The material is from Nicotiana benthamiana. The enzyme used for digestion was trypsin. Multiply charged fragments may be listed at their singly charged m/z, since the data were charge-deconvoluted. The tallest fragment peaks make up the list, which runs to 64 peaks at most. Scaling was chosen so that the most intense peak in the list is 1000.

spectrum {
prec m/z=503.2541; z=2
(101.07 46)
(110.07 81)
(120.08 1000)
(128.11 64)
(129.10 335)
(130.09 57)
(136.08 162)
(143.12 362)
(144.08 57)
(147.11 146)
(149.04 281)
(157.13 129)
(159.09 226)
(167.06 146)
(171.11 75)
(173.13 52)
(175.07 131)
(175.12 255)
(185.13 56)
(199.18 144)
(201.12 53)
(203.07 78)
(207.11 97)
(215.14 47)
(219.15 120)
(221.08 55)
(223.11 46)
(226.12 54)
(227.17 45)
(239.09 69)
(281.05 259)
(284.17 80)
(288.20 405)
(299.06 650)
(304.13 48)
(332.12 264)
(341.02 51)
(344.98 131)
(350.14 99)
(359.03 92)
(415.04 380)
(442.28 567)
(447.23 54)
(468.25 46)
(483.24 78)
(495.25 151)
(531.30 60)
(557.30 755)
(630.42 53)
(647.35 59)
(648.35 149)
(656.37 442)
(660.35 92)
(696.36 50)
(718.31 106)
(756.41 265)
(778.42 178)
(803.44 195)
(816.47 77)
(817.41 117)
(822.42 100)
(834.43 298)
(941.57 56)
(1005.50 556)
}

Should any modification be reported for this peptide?
No, nothing to report.

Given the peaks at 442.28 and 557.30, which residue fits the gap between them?
The spacing comes out at 115.02. That corresponds to aspartate (D), residue mass 115.03.

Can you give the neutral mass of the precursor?
1004.494 Da, which is the difference m/z − 1.00728 multiplied by 2.

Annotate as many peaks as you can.
175.12 y1 | 288.20 y2 | 442.28 y4 | 557.30 y5 | 656.37 y6 | 803.44 y7 | 203.07 b2 | 350.14 b3 | 718.31 b7 | 332.12 b3-H2O | 175.07 a2 | 1005.50 p | 120.08 imm(F)

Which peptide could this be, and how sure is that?
  DSFVDGPIR (99%)

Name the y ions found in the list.
y1, y2, y4, y5, y6 and y7.

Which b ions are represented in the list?
b2, b3 and b7.